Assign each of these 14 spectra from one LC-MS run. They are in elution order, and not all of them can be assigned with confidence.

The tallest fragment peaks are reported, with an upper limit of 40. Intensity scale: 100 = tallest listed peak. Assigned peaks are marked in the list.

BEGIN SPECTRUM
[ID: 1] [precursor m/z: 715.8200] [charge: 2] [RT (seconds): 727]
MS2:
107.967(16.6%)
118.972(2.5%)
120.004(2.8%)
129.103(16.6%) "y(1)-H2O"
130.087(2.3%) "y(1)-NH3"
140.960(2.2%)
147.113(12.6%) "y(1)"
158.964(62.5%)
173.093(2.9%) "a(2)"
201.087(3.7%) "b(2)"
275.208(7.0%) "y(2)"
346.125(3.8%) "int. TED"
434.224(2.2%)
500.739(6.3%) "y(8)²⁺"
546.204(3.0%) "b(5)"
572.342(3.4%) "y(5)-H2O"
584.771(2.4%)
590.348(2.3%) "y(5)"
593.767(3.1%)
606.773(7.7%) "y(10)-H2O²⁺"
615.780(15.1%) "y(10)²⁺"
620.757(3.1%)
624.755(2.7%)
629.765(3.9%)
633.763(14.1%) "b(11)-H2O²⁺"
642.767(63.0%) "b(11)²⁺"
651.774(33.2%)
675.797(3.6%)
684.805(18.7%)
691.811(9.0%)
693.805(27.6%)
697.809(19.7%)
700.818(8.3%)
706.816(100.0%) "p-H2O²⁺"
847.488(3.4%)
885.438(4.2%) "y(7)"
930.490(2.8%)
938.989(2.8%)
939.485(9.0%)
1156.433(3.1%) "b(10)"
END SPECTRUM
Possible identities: {"AETEDKESEVKK + a calcium ion in place of two protons (+37.947 Da) (site open)": "strong"}

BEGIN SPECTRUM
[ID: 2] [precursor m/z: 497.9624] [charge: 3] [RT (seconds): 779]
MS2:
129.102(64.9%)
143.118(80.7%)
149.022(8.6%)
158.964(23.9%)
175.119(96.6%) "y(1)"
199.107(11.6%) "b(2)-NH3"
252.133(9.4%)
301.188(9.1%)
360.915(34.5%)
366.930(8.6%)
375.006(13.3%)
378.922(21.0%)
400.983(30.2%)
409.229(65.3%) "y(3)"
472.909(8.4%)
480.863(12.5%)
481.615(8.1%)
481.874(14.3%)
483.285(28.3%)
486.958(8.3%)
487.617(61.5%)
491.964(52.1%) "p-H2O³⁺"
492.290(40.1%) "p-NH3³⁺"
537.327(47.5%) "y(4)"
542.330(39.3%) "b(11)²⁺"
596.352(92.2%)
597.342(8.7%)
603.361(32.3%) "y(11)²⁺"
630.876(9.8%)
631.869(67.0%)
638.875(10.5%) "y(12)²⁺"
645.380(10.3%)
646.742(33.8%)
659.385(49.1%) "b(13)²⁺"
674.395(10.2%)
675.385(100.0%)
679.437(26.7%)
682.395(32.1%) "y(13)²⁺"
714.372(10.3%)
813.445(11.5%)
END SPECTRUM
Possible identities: {"KSAPTTGGVK(+28.03)KPHR": "very weak"}

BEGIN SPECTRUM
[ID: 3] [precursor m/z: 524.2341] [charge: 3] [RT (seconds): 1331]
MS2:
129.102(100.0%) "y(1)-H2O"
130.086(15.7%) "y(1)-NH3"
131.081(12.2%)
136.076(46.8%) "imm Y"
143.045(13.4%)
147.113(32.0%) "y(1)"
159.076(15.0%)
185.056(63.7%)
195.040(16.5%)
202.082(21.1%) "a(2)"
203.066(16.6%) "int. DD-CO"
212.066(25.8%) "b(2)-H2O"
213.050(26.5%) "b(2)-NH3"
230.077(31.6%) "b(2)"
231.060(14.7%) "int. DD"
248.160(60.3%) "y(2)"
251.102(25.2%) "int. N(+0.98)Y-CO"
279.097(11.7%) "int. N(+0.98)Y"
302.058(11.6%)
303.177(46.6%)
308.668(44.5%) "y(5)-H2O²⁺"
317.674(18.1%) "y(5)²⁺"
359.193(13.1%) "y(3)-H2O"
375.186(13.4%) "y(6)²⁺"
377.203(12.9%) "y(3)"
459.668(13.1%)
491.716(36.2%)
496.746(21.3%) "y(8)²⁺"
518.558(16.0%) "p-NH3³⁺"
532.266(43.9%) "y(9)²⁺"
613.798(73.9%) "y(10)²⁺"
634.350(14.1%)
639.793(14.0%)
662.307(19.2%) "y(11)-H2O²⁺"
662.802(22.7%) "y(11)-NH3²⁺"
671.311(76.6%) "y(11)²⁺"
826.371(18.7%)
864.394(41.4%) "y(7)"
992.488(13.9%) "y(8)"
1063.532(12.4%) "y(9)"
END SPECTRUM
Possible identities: {"DNN(+0.98)YAKDDEKETK": "very strong"}

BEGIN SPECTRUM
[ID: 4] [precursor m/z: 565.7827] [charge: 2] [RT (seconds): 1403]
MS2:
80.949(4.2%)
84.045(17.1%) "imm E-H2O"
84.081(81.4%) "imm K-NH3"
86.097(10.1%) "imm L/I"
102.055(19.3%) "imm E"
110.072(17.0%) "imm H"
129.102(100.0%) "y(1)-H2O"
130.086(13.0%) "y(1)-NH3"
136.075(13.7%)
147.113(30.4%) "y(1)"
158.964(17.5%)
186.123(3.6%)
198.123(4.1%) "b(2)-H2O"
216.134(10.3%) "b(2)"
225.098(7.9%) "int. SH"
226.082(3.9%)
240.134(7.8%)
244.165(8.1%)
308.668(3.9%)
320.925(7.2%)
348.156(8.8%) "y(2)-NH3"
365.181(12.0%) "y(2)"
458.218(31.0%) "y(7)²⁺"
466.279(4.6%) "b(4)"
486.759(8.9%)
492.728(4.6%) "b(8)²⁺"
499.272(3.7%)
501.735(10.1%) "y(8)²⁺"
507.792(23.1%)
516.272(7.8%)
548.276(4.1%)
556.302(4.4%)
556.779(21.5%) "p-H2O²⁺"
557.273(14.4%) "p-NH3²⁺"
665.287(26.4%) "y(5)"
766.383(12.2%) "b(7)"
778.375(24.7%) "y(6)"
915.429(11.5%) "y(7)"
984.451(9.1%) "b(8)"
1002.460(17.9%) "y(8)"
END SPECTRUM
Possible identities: {"KSHLGNEW(+31.99)K": "strong"}

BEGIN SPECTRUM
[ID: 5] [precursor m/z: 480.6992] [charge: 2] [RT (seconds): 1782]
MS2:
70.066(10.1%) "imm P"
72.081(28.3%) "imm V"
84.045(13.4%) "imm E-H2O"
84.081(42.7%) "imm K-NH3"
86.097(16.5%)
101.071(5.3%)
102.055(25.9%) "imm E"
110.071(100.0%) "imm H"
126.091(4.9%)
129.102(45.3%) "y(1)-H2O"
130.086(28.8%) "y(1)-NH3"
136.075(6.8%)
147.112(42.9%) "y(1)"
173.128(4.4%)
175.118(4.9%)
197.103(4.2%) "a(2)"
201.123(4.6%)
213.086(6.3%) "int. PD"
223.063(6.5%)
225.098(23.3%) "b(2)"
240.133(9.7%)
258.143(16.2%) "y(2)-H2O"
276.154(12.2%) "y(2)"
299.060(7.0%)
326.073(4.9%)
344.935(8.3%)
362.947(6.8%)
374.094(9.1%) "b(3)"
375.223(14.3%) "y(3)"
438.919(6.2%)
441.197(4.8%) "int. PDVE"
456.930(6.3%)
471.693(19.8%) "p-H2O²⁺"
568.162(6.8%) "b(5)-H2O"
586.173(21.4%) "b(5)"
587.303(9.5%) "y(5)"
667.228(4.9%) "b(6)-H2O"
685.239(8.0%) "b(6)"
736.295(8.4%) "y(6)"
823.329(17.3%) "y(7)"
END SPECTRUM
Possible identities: {"HSC[+45.9877]PDVEK": "strong"}

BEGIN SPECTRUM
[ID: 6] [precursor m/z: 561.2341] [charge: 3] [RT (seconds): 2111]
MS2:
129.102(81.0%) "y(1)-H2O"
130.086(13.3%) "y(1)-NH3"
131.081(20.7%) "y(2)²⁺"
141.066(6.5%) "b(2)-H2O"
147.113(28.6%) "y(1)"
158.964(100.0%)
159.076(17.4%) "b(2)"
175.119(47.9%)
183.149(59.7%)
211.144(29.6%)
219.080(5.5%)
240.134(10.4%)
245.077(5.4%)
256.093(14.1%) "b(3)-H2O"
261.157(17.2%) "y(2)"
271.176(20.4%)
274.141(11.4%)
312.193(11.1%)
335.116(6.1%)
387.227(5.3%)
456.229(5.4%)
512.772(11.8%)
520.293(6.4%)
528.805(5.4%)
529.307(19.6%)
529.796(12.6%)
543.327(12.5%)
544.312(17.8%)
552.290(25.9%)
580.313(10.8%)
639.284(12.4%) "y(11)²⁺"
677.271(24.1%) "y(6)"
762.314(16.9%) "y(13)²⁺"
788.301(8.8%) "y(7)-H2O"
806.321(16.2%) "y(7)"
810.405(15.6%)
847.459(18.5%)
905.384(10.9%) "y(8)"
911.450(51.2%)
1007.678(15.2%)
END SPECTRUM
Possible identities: {"GTDMDEKVEN(+0.98)GDENK": "strong"}

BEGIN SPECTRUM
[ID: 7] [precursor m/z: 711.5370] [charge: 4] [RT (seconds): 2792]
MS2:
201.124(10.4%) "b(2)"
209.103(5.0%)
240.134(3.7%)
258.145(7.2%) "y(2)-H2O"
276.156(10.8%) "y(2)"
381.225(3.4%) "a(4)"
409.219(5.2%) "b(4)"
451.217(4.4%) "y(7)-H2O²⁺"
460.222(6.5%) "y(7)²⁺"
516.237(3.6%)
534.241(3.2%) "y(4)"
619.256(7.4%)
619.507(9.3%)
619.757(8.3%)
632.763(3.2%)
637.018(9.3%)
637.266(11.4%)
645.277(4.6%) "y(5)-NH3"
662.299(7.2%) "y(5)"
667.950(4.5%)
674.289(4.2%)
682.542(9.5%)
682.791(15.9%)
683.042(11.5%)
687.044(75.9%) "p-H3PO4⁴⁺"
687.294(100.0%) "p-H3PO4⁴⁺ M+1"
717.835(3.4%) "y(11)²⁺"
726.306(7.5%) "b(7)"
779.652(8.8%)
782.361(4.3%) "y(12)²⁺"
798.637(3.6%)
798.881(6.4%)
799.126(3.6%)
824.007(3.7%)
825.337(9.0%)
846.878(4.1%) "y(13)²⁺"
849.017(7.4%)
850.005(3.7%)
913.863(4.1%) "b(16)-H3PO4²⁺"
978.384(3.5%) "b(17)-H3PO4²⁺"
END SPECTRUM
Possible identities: {"SLAHSDDES(+79.97)EEEKEEEEKQEEEK": "strong", "SLAHS(+79.97)DDESEEEKEEEEKQEEEK": "very weak"}
Too few site-determining ions to place the modification firmly.

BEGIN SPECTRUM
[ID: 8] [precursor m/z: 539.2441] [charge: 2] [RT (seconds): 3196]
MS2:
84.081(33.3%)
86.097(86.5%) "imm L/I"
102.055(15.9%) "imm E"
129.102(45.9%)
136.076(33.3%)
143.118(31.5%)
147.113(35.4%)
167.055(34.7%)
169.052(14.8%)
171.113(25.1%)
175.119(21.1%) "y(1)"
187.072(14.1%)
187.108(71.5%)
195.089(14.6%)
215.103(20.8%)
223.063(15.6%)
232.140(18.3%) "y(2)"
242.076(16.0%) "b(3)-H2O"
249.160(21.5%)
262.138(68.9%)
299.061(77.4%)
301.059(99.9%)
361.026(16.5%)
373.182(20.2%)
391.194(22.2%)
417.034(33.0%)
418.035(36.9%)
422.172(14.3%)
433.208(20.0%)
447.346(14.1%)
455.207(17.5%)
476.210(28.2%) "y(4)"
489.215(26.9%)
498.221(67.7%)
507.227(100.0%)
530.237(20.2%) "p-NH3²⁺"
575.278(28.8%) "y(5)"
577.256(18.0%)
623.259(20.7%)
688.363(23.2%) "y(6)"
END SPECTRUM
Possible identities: {"DSGELVEDGR at M+1": "moderate"}

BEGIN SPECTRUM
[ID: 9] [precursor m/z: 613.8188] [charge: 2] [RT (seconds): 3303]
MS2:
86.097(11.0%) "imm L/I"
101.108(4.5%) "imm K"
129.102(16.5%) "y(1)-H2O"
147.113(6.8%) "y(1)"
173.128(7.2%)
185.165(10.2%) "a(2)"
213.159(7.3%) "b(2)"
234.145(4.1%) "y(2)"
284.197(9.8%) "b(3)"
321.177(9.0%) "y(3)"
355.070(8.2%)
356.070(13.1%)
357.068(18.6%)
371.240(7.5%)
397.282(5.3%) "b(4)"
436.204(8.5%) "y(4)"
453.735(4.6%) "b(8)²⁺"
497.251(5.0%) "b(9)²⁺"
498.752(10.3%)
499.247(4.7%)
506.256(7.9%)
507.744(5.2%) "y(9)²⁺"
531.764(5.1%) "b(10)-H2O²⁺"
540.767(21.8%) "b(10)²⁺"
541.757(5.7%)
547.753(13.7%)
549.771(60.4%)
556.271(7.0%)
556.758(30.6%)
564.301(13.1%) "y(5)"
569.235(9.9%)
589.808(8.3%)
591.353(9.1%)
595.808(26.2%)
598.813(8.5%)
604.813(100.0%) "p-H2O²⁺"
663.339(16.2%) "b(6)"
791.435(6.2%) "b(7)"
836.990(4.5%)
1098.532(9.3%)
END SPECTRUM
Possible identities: {"LVALIDKDSSK + a calcium ion in place of two protons (+37.947 Da) (site open)": "strong"}

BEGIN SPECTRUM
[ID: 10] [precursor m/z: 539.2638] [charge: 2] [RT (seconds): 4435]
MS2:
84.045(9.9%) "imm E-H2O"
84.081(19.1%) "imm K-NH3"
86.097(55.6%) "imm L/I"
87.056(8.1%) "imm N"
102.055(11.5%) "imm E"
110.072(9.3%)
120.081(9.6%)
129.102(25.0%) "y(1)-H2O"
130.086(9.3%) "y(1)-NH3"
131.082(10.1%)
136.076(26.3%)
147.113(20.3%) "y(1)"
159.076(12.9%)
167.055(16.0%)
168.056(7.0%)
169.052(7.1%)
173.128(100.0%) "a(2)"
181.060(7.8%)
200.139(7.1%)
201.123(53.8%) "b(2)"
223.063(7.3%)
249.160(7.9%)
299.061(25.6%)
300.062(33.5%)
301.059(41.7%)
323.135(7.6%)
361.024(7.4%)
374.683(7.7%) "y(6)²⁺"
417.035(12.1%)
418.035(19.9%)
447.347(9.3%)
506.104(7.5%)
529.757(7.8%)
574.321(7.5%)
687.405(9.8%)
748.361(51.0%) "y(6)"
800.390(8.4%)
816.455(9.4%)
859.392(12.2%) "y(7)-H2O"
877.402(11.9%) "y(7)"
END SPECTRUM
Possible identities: {"SLEPNAW(+3.99)EK": "very weak"}

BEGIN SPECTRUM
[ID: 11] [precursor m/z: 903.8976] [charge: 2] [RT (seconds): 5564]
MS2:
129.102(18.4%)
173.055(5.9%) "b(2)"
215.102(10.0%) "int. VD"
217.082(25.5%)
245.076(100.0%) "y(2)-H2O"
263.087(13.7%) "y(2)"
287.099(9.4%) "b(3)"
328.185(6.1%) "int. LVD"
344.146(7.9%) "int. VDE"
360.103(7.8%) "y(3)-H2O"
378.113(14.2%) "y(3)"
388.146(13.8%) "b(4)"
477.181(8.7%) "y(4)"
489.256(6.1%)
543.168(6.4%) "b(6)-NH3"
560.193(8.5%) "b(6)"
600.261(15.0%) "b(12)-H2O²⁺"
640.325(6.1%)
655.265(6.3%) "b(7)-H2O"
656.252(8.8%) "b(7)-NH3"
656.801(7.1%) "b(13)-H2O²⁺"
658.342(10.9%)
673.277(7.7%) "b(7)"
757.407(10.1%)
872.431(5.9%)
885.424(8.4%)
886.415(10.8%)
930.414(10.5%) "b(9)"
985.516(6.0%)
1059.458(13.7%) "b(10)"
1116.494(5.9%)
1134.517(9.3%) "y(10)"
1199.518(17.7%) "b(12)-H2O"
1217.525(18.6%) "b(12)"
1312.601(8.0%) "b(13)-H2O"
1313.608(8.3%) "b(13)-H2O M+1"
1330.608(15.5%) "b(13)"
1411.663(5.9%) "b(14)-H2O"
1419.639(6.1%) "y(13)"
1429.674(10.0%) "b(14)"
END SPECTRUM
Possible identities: {"DGNTGDIKEEGTLVDED": "very strong"}

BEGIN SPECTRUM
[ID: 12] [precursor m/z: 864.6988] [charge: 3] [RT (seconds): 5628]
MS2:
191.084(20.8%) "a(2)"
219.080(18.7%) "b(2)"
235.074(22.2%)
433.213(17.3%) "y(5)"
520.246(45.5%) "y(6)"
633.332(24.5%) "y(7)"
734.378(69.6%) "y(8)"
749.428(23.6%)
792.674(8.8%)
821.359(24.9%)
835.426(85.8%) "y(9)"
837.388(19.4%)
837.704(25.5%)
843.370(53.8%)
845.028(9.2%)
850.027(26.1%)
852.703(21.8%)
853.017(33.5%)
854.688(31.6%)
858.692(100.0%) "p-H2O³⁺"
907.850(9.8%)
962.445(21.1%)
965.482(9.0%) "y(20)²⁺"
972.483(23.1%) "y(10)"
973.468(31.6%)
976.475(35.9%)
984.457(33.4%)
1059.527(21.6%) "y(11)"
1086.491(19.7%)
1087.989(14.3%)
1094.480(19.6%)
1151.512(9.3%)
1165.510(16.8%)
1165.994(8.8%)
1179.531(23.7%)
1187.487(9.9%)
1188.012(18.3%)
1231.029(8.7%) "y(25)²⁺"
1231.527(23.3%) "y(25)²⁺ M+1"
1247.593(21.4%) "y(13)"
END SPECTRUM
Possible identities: {"MSGEC(+45.99)APNVSVSVSTSHTTISGGGSR with a calcium ion in place of two protons (+37.947 Da) (unlocalised)": "weak"}

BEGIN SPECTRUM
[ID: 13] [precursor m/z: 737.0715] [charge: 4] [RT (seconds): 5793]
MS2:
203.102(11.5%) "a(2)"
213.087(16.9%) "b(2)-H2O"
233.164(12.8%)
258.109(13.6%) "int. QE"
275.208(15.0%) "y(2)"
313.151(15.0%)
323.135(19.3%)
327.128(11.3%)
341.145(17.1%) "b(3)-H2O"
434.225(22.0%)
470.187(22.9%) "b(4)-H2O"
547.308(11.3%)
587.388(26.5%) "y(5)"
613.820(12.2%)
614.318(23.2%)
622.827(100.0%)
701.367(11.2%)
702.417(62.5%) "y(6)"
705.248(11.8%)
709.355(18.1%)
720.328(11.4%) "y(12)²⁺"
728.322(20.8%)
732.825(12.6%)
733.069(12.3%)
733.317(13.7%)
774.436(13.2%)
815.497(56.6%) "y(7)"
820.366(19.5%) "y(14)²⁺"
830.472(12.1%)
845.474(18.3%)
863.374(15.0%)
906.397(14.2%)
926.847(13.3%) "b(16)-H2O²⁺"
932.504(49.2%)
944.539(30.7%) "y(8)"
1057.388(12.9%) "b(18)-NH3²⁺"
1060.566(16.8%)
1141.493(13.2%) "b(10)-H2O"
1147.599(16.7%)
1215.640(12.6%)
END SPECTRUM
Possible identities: {"ETQELAKDEDM(+15.99)AEPDNMEIDAQIKK with a calcium ion in place of two protons (+37.947 Da); the site is not settled": "weak"}

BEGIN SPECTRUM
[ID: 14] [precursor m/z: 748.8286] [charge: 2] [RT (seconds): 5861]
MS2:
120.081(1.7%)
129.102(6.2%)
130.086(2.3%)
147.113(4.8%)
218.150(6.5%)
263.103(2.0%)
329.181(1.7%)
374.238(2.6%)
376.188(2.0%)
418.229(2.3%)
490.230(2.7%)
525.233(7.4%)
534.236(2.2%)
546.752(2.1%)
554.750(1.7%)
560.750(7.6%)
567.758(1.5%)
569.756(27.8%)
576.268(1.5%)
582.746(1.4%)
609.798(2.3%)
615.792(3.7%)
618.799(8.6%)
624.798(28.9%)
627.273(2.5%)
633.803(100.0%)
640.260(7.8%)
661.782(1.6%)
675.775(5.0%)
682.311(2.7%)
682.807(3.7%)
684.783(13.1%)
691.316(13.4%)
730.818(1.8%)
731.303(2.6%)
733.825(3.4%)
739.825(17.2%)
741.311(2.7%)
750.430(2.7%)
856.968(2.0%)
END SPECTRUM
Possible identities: no confident match

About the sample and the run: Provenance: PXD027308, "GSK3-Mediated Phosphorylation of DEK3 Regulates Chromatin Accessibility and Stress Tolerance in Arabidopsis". Material from Arabidopsis thaliana was analysed. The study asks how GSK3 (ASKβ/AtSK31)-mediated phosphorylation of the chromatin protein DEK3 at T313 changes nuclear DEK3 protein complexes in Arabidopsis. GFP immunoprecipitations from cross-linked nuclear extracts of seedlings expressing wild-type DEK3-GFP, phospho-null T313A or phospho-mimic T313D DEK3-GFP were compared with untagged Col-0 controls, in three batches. Experimental condition: material: seedling nuclei; time: 10 days old; genotype: DEK3 T313A-GFP (phospho-null); treatment: GFP immunoprecipitation; extract: anti-GFP pull-down of cross-linked nuclear extract. The digest was prepared with trypsin. The fragmentation method was HCD, and the measurements were made on Q Exactive.